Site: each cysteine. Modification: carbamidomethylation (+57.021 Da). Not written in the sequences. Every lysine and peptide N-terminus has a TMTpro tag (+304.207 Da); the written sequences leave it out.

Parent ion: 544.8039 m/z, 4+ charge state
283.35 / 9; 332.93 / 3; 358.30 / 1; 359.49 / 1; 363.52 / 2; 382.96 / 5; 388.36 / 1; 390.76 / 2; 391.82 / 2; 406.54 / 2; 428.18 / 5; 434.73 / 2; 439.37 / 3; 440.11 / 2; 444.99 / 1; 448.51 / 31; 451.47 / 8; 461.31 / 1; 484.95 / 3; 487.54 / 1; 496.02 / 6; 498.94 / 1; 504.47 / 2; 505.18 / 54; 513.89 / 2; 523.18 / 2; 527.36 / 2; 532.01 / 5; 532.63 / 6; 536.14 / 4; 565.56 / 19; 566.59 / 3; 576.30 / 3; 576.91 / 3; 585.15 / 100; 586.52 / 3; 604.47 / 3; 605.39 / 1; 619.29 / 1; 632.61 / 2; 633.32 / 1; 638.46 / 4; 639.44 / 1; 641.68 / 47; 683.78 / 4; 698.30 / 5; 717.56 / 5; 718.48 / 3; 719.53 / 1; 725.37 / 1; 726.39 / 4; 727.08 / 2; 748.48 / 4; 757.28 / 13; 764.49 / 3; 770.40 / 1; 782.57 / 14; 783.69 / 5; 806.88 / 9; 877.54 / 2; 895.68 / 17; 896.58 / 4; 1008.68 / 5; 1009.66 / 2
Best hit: AFDSGIIPMEFVNK, very high, 99%
Modified residues: only the fixed ones; Theoretical neutral mass: 2175.1895 Da; Protein: ATP-citrate synthase (Acly, Q91V92); Position in protein: 939-952; Neutral mass: 2175.186 Da; Residues the ladder does not order: A1-D3, S4-G5, P8-E10
Ion assignments: 283.35 y2++ | 332.93 y3++ | 406.54 y4++ | 448.51 b6++ | 451.47 y1+ | 505.18 b7++ | 565.56 y2+ | 566.59 y2+ isotope | 585.15 y7++ | 638.46 b3+ | 639.44 b3+ isotope | 641.68 y8++ | 757.28 b11++ | 764.49 b5-H2O+ | 782.57 b5+ | 783.69 b5+ isotope | 806.88 b12++ | 895.68 b6+ | 896.58 b6+ isotope | 1008.68 b7+ | 1009.66 b7+ isotope

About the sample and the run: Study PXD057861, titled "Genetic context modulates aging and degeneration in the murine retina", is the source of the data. The origin of the sample is Mus musculus. For digestion, trypsin was used. Acquisition details: instrument Orbitrap Eclipse, fragmentation CID. Expect fragment mass errors of up to 0.5 m/z.